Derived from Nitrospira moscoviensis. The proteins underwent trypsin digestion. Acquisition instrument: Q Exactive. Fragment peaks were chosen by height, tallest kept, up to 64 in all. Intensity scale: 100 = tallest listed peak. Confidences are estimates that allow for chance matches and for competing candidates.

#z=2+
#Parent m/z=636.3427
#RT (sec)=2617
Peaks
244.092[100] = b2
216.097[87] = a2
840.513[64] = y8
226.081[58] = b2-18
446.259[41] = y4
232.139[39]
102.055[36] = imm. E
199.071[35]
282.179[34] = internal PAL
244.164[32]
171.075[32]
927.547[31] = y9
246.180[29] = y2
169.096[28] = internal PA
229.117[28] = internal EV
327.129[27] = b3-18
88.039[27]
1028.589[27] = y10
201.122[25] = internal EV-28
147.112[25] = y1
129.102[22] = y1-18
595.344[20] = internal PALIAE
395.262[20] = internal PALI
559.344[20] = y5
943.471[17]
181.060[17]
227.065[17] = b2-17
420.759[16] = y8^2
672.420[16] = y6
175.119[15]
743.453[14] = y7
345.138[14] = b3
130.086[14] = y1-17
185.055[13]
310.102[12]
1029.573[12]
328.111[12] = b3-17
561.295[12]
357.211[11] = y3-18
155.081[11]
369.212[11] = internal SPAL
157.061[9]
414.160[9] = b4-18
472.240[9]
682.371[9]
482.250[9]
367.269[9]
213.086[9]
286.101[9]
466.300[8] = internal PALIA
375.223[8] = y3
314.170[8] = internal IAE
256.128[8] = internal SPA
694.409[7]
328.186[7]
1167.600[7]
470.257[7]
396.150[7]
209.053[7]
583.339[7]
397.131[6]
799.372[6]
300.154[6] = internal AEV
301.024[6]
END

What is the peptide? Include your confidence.
#1 NETSPALIAEVK: 99%

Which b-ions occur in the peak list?
b2 and b3.

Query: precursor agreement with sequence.
Calculation gives m/z 636.3457, hence an error of -4.7 ppm.